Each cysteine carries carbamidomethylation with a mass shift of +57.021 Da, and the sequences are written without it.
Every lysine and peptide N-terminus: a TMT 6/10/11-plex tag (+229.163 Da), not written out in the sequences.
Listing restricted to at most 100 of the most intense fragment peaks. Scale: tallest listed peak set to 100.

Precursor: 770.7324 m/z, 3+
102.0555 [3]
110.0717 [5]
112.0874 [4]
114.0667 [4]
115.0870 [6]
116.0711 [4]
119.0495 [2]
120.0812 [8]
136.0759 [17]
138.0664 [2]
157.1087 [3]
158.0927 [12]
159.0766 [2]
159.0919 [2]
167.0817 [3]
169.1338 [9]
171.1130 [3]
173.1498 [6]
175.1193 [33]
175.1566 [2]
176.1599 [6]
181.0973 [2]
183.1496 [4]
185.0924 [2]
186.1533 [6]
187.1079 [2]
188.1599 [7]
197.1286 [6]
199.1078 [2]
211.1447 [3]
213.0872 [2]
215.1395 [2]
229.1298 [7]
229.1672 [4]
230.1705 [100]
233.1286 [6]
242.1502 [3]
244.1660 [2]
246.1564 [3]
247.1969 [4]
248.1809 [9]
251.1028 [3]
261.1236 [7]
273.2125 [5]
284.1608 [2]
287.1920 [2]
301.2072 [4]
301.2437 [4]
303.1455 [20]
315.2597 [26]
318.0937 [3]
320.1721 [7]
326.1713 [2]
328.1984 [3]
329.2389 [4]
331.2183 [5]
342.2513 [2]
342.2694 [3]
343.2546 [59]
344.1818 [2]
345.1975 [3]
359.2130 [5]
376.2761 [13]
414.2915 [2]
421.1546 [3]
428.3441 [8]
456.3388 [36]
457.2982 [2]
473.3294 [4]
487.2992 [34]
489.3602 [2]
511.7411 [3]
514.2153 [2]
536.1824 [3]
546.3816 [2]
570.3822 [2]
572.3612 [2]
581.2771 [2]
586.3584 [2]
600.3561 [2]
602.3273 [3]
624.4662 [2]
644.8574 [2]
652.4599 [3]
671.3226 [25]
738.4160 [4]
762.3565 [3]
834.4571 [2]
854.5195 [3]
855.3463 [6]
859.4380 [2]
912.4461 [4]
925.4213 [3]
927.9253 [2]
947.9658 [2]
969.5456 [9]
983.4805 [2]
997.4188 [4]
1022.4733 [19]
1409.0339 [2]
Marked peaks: 175.1193 [y1+]; 246.1564 [y2+]; 487.2992 [y5+]; 602.3273 [y6+]; 762.3565 [y7+]; 925.4213 [y8+]; 1022.4733 [y9+]; 511.7411 [y9++]; 671.3226 [y11++]; 927.9253 [y16++]; 343.2546 [b1+]; 456.3388 [b2+]; 652.4599 [b4+]; 854.5195 [b6+]; 969.5456 [b7+]; 644.8574 [b9++]; 912.4461 [b13++]; 947.9658 [b14++]; 983.4805 [b15++]; 157.1087 [y1-H2O+]; 158.0927 [y1-NH3+]; 229.1298 [y2-NH3+]; 328.1984 [y3-NH3+]; 581.2771 [y10-NH3++]; 315.2597 [a1+]; 428.3441 [a2+]; 624.4662 [a4+]; 169.1338 [int. PV-CO]; 171.1130 [int. AV]; 183.1496 [int. LP-CO]; 187.1079 [int. VS]; 197.1286 [int. PV]; 211.1447 [int. LP]; 233.1286 [int. PY-CO]; 242.1502 [int. AAV]; 261.1236 [int. PY]; 284.1608 [int. PVS]; 318.0937 [int. SDD]; 320.1721 [int. YR]; 421.1546 [int. PYC]; 514.2153 [int. PVSDD]; 536.1824 [int. PYCD]; 112.0874 [immonium R-NH3]; 136.0759 [immonium Y]; 230.1705 [tag ion]
Proposed peptides: {"LLPVSDDYRPYCDAAVAR": 0.99}
Modified residues: only the fixed ones | Molecular formula: C99[13C]4H161N26[15N]O31S | Explained intensity: 70% | Backbone bonds with an ion: 14 of 17 | Measured neutral mass: 2309.175 Da | Order not fixed by the main ion series: P3-V4, S5-D6, Y8-R9

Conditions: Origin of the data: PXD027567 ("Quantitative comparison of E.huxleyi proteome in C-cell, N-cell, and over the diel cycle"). Biological source: Emiliania huxleyi. Cleavage enzyme: trypsin. Spectra were recorded on Q Exactive HF using HCD fragmentation.